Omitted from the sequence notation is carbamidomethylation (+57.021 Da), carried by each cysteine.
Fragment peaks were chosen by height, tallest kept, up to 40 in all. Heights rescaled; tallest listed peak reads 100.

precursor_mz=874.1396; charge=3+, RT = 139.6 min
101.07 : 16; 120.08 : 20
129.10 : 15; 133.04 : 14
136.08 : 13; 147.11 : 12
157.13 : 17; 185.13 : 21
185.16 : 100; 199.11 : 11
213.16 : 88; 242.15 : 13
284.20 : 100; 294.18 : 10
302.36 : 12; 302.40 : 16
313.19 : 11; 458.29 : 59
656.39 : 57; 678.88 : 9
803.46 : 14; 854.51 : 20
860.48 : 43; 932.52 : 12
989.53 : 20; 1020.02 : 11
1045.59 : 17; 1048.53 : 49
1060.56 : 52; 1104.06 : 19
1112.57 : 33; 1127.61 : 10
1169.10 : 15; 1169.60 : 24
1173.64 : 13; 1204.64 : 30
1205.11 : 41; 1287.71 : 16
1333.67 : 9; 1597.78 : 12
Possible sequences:
1) LVALQGQSLILECIAEGFPTPTIK with a sodium ion in place of a proton (+21.982 Da) (unlocalised): 90%
Neutral mass: 2619.397 Da
Annotated peaks: {"284.20": "b(3)", "185.16": "a(2)", "213.16": "b(2)", "458.29": "y(4)", "656.39": "y(6)", "1060.56": "y(10)", "1048.53": "y(19)++", "860.48": "y(8)", "1112.57": "y(20)++", "1204.64": "y(22)++", "1169.60": "y(21)++ isotope", "185.13": "internal-AL", "120.08": "imm F", "989.53": "y(9)", "1104.06": "y(20)-NH3++", "157.13": "internal-AL-CO", "101.07": "imm Q", "1287.71": "b(12)", "129.10": "y(1)-H2O", "1169.10": "y(21)++", "133.04": "imm C(cam)", "803.46": "y(7)", "1173.64": "y(11)", "242.15": "internal-LQ", "147.11": "y(1)", "1597.78": "y(14)", "199.11": "internal-PT", "313.19": "internal-ALQ", "1020.02": "y(18)++", "1333.67": "y(12)"}

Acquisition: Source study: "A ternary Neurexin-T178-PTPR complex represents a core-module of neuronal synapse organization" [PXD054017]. The study covers Mus musculus and Rattus norvegicus. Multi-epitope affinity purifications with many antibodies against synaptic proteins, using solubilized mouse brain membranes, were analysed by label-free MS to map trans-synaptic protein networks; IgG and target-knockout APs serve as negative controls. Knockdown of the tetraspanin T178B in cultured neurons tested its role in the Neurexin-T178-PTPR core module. Recorded for this sample: material: brain membrane fraction; treatment: none (input membranes); method: Q Exactive HF-X, HCD top25. Cleavage enzyme: trypsin. Fragmentation type: HCD.